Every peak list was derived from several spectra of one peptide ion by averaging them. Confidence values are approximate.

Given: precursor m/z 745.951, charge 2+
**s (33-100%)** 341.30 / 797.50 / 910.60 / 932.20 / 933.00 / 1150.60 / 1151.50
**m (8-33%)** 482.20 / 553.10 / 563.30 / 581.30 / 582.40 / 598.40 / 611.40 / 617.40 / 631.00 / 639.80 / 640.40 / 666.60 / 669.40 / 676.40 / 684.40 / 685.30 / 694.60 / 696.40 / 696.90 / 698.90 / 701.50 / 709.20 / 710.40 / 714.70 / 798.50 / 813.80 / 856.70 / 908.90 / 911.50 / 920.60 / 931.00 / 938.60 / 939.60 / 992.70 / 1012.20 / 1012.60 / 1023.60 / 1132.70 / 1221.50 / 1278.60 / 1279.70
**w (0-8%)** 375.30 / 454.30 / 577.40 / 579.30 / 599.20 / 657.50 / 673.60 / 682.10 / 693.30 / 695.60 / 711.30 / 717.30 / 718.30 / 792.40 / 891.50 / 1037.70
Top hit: VIGPTLIGASQLPPK
Confidence: very strong, 99%
Runners-up: none in contention
Modified residues: none; Molecular formula: C69H119N17O19; Calculated monoisotopic mass: 1489.8868 Da; Bonds covered: 9 of 14; Protein: Inner membrane protein YohD (yohD, P33366); Location: 107-121; Residues whose order the peaks leave open: P4-T5, G8-A9, S10-Q11, P13-K15
Peak identities:
mz,ion
341.30,y3+
454.30,y4+
669.40,y6+
797.50,y8+
910.60,y9+
1023.60,y10+
1221.50,y12+
611.40,y12++
1278.60,y13+
639.80,y13++
696.40,y14++
581.30,b6+
694.60,b7+
1037.70,b11+
1150.60,b12+
563.30,b6-H2O+
676.40,b7-H2O+
891.50,b10-H2O+
1132.70,b12-H2O+
695.60,b7+ iso1
798.50,y8+ iso1
911.50,y9+ iso1
1151.50,b12+ iso1
1279.70,y13+ iso1

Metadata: Organism(s): Escherichia coli. Fragmentation by CID. Fragment m/z values are accurate only to about 0.5.